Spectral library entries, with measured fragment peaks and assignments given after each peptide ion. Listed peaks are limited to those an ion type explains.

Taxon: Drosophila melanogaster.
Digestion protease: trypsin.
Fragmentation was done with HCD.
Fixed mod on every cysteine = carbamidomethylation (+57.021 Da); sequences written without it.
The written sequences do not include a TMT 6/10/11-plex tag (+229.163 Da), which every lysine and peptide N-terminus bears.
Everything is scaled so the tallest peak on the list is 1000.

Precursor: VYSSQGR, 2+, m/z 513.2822
101.071; 110 = imm(Q) | 112.087; 196 = imm(R-NH3) | 136.076; 456 = imm(Y) | 158.093; 335 = y1-NH3+ | 175.119; 449 = y1+ |
215.114; 126 = y2-NH3+ | 230.170; 1000 = cleaved tag | 301.244; 316 = a1+ | 329.238; 273 = b1+ | 360.199; 86 = y3+ |
464.308; 86 = a2+ | 492.302; 188 = b2+ | 534.264; 82 = y5+ | 579.334; 153 = b3+ | 697.327; 143 = y6+
How sure: fairly high, 95%

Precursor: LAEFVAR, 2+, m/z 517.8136
112.087; 116 = imm(R-NH3) | 120.081; 781 = imm(F) | 158.092; 389 = y1-NH3+ | 171.113; 99 = internal-VA | 175.119; 1000 = y1+ |
201.087; 166 = internal-AE | 219.149; 150 = internal-FV-CO | 229.130; 93 = y2-NH3+ | 230.170; 996 = cleaved tag | 246.156; 76 = y2+ |
247.144; 86 = internal-FV | 249.123; 43 = internal-EF-CO | 277.118; 86 = internal-EF | 315.259; 244 = a1+ | 328.198; 67 = y3-NH3+ |
343.254; 307 = b1+ | 345.225; 68 = y3+ | 348.156; 152 = internal-AEF | 414.291; 287 = b2+ | 492.292; 72 = y4+ |
515.339; 104 = a3+ | 543.334; 530 = b3+ | 662.407; 138 = a4+ | 675.346; 68 = y6-NH3+ | 690.403; 235 = b4+ |
692.372; 271 = y6+
How sure: high, 99%

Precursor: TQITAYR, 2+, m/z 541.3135
101.071; 123 = imm(Q) | 112.087; 119 = imm(R-NH3) | 136.076; 1000 = imm(Y) | 158.092; 409 = y1-NH3+ | 175.119; 838 = y1+ |
207.113; 128 = internal-AY-CO | 214.155; 122 = internal-QI-CO | 230.170; 615 = cleaved tag | 235.108; 70 = internal-AY | 242.150; 93 = internal-QI |
303.223; 109 = a1+ | 321.156; 357 = y2-NH3+ | 331.218; 307 = b1+ | 338.182; 156 = y2+ | 392.193; 104 = y3-NH3+ |
409.219; 125 = y3+ | 431.281; 141 = a2+ | 441.266; 96 = b2-H2O+ | 459.276; 908 = b2+ | 510.267; 152 = y4+ |
544.366; 225 = a3+ | 572.361; 376 = b3+ | 623.351; 97 = y5+ | 645.414; 95 = a4+ | 655.399; 266 = b4-H2O+ |
673.409; 369 = b4+ | 744.448; 69 = b5+ | 751.410; 130 = y6+
How sure: high, 99%

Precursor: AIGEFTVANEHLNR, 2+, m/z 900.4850
110.072; 737 = imm(H) | 120.081; 90 = imm(F) | 158.093; 70 = y1-NH3+ | 175.119; 365 = y1+ | 230.170; 1000 = cleaved tag |
251.151; 106 = internal-HL | 267.109; 83 = internal-EH | 272.136; 75 = y2-NH3+ | 273.212; 410 = a1+ | 289.162; 106 = y2+ |
301.207; 786 = b1+ | 381.152; 61 = internal-NEH | 386.298; 157 = a2+ | 402.247; 80 = y3+ | 414.292; 238 = b2+ |
471.315; 145 = b3+ | 522.279; 95 = y4-NH3+ | 539.306; 377 = y4+ | 572.363; 114 = a4+ | 600.358; 255 = b4+ |
747.425; 140 = b5+ | 765.367; 62 = y6-NH3+ | 830.464; 65 = b6-H2O+ | 848.474; 212 = b6+ | 853.429; 79 = y7+ |
854.430; 81 = y7+ isotope | 947.543; 76 = b7+ | 952.498; 63 = y8+ | 953.501; 74 = y8+ isotope | 1018.583; 97 = b8+ |
1053.546; 90 = y9+ | 1054.550; 98 = y9+ isotope | 1132.620; 78 = b9+ | 1200.613; 108 = y10+ | 1261.668; 124 = b10+ |
1386.678; 118 = y12+
How sure: high, 99%

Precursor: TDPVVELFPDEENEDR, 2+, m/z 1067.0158
120.081; 419 = imm(F) | 175.119; 571 = y1+ | 230.170; 626 = cleaved tag | 290.147; 118 = y2+ | 296.199; 89 = internal-PVV |
312.156; 113 = internal-DPV | 331.219; 156 = b1+ | 446.246; 1000 = b2+ | 533.232; 110 = y4+ | 614.372; 164 = a4+ |
642.368; 163 = b4+ | 662.275; 92 = y5+ | 741.432; 118 = b5+ | 791.319; 233 = y6+ | 870.479; 199 = b6+ |
983.561; 116 = b7+ | 1003.399; 181 = y8+ | 1263.551; 89 = y10+ | 1392.593; 175 = y11+ | 1687.786; 654 = y14+
How sure: high, 99%